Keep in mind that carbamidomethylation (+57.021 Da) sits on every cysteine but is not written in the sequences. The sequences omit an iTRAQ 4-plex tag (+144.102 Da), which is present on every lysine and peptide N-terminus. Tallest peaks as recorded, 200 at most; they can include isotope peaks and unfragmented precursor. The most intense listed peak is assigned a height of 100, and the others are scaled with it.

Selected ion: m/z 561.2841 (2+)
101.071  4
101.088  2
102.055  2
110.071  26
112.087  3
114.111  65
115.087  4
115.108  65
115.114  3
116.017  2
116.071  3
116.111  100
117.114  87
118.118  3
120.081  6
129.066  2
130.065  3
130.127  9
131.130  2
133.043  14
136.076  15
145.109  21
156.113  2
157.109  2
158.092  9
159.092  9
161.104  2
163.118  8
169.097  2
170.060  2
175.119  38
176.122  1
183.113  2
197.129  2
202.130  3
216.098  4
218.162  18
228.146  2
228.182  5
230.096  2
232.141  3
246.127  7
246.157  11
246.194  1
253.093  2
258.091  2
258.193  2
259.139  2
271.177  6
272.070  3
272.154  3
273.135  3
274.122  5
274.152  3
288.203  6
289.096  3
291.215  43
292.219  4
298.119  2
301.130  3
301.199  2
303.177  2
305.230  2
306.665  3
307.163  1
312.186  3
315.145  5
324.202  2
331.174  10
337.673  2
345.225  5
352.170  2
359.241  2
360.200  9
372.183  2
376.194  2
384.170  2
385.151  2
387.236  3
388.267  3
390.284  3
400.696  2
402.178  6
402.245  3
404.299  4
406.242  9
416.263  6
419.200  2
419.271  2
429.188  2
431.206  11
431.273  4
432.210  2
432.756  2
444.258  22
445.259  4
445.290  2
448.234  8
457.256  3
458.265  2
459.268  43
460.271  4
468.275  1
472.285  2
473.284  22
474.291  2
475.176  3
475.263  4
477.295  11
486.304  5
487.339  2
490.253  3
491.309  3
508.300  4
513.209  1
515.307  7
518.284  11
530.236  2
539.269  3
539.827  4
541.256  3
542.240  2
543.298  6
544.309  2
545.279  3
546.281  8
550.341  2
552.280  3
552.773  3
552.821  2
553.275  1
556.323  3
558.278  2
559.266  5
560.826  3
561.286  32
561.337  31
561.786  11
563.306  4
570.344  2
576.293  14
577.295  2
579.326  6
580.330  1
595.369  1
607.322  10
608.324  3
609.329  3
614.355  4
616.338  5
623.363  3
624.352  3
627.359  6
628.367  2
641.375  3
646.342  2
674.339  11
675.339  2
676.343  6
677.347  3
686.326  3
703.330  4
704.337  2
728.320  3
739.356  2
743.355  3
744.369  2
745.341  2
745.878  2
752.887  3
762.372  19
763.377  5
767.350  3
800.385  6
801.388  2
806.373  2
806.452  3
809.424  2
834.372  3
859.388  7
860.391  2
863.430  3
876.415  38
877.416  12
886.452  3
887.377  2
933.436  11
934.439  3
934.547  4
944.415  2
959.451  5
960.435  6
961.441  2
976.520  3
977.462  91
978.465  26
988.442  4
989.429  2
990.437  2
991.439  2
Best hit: TNWQCLR
Confidence in the match: 99%
Chemical formula: C45[13C]3H76N15[15N]O13S
Calculated mass: 1120.5569 Da
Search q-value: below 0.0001
Protein: Sperm microtubule associated protein 2 (Spmap2, Q9JMB1)
Residues: 128-134
Taxon: Mus musculus
Measured neutral mass: 1120.554 Da
Order not fixed by the main ion series: none
Identified fragments: 101.07 -> imm(Q) | 112.09 -> imm(R-NH3) | 114.11 -> reporter | 115.11 -> reporter | 115.11 -> reporter | 116.11 -> reporter | 117.11 -> reporter | 118.12 -> reporter M+1 | 133.04 -> imm(C(cam)) | 145.11 -> whole tag | 157.11 -> y1-H2O | 158.09 -> y1-NH3 | 159.09 -> imm(W) | 175.12 -> y1 | 176.12 -> y1 M+1 | 218.16 -> a1 | 246.16 -> b1 | 271.18 -> y2-NH3 | 288.20 -> y2 | 360.20 -> b2 | 402.18 -> int QCL | 429.19 -> int NWQ | 431.21 -> y3-NH3 | 432.21 -> y3-NH3 M+1 | 448.23 -> y3 | 475.18 -> int WQC | 518.28 -> a3 | 546.28 -> b3 | 552.28 -> p-H2O²⁺ | 552.77 -> p-NH3²⁺ | 553.28 -> p-NH3²⁺ M+1 | 558.28 -> y4-H2O | 559.27 -> y4-NH3 | 561.29 -> p²⁺ | 561.79 -> p²⁺ M+1 | 576.29 -> y4 | 577.30 -> y4 M+1 | 646.34 -> a4 | 674.34 -> b4 | 675.34 -> b4 M+1 | 745.34 -> y5-NH3 | 762.37 -> y5 | 763.38 -> y5 M+1 | 806.37 -> a5 | 834.37 -> b5 | 859.39 -> y6-NH3 | 860.39 -> y6-NH3 M+1 | 876.42 -> y6 | 877.42 -> y6 M+1

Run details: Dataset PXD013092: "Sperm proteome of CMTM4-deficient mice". Origin (species): Mus musculus. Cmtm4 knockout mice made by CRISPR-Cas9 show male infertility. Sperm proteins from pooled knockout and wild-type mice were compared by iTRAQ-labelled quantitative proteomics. Recorded for this sample: material: sperm; itraq mix: Cmtm4 knockout and wild type. Proteins were subjected to digestion with trypsin. Spectra from Q Exactive.